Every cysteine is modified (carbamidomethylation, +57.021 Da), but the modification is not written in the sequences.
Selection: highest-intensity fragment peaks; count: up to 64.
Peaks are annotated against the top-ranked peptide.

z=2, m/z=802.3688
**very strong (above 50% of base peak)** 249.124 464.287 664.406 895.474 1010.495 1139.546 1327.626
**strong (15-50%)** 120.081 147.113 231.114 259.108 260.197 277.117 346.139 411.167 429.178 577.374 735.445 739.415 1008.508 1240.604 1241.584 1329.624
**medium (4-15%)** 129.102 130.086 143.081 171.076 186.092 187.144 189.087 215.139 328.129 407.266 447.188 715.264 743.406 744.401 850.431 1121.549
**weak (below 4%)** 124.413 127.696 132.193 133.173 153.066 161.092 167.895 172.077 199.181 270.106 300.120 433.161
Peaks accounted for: 120.081 is immonium F, 129.102 is y1-H2O, 130.086 is y1-NH3, 147.113 is y1, 161.092 is int. ST-CO, 171.076 is int. ST-H2O, 189.087 is int. ST, 249.124 is a2, 259.108 is b2-H2O, 260.197 is y2, 277.117 is b2, 346.139 is b3-H2O, 407.266 is y3, 433.161 is int. STED, 447.188 is b4-H2O, 464.287 is y4, 577.374 is y5, 664.406 is y6, 735.445 is y7, 895.474 is y8, 1010.495 is y9, 1121.549 is y10-H2O, 1139.546 is y10, 1240.604 is y11, 1327.626 is y12
Possible peptides: {"EFSTEDCASLGFIK": "99%"}
Error: -0.3 ppm
Share of listed intensity explained: 74%
Bond coverage: 12 of 13
Termini: one end was not made by the enzyme
Order not fixed by the main ion series: E1-F2

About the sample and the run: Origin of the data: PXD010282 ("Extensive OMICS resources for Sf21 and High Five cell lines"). Organisms in this study: Spodoptera frugiperda and Trichoplusia ni. Sample conditions: strain: High Five; material: cells; extract: tryptic peptides, high pH reversed-phase prefractionated; method: MaxQuant Andromeda peak list, HCD FTMS. The peptides result from digestion with trypsin. Charge deconvolution was applied to those fragments whose charge was readable.